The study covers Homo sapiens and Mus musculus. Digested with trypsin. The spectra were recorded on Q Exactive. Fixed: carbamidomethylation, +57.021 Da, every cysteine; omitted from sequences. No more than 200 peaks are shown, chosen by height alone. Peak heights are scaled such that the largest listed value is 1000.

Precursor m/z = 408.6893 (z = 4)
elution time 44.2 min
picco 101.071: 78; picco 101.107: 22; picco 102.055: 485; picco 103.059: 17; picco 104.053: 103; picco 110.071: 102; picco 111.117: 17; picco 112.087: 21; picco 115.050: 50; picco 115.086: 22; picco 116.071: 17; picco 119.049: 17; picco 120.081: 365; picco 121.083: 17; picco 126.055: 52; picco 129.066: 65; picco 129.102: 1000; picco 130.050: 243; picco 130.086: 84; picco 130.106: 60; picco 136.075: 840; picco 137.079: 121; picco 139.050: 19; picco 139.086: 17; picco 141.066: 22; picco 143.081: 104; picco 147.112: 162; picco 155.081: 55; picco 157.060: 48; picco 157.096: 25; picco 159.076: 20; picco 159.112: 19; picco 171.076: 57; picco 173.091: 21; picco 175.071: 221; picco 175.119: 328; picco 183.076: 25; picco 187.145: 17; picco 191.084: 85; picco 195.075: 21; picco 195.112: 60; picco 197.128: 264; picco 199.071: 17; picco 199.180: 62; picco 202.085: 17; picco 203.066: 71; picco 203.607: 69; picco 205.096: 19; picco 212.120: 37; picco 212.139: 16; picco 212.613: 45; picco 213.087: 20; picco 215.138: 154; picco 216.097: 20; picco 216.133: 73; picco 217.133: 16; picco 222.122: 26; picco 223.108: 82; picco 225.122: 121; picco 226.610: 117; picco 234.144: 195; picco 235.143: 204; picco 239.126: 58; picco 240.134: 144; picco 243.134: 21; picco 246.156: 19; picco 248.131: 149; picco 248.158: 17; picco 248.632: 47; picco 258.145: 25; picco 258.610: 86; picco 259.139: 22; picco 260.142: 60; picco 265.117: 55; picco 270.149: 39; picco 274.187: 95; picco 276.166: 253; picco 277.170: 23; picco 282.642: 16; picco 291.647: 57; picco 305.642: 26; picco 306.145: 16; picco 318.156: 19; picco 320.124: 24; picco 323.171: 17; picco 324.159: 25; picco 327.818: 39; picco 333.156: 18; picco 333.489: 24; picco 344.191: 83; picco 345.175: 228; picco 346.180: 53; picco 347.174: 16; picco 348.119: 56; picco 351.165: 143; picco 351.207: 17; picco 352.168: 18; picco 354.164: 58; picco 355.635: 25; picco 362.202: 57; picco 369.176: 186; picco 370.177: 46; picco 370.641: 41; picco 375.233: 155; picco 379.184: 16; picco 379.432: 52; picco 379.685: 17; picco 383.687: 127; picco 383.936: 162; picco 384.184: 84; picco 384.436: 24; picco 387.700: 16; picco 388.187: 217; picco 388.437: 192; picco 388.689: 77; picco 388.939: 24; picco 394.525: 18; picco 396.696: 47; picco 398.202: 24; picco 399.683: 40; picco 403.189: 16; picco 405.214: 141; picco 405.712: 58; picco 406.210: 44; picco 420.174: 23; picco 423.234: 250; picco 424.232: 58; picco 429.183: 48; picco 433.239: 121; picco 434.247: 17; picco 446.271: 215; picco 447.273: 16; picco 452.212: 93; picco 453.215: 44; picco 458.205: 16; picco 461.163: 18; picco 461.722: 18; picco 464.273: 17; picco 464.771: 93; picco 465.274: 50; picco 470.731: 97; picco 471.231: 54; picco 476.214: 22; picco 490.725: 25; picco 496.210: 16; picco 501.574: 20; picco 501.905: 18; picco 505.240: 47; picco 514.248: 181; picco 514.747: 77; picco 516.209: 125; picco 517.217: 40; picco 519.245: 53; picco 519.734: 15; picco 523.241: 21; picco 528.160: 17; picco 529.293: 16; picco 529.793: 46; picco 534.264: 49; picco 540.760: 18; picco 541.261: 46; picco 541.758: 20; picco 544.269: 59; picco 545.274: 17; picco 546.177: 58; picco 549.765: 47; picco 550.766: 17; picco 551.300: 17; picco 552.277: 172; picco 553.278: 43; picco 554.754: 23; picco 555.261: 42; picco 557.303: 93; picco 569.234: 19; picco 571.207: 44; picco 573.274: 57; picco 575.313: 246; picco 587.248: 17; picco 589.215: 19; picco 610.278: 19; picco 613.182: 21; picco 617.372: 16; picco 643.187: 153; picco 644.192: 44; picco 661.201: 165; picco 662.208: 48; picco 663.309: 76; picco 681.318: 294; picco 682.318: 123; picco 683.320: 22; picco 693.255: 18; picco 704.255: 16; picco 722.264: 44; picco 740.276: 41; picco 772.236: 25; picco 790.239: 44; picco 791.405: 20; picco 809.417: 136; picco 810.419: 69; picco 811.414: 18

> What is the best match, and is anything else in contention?
EKEM(ox)ASMKEEFTR (0.99)

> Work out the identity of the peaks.
101.107 Imm-K, 102.055 a1+, 103.059 a1+ iso1, 104.053 Imm-M, 112.087 Imm-R-NH3, 120.081 Imm-F, 121.083 Imm-F iso1, 175.119 y1+, 203.607 y3-NH3++, 212.120 y3++, 240.134 b2-H2O+, 258.145 b2+, 258.610 b4-H2O++, 259.139 y2-NH3+, 276.166 y2+, 277.170 y2+ iso1, 347.174 internal SMK, 369.176 b3-H2O+, 370.177 b3-H2O+ iso1, 396.696 y6-NH3++, 405.214 y6++, 405.712 y6++ iso1, 406.210 y6++ iso2, 423.234 y3+, 461.722 y7-H2O++, 470.731 y7++, 471.231 y7++ iso1, 476.214 b8++, 501.574 y12+++, 501.905 y12+++ iso1, 505.240 y8-H2O++, 514.248 y8++, 514.747 y8++ iso1, 516.209 b4-H2O+, 517.217 b4-H2O+ iso1, 534.264 y4-H2O+, 540.760 y9-H2O++, 541.261 b5-CH4SO+, 549.765 y9++, 552.277 y4+, 553.278 y4+ iso1, 587.248 b5-H2O+, 663.309 y5-H2O+, 681.318 y5+, 682.318 y5+ iso1, 683.320 y5+ iso2, 791.405 y6-H2O+, 809.417 y6+, 810.419 y6+ iso1

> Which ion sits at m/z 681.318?
m/z 681.318 is y5+: the last 5 residues (EEFTR), charge 1+.

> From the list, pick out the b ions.
b2 and b8.

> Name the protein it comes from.
Myosin-7 (MYH7, P12883, Homo sapiens), residues 846 to 858.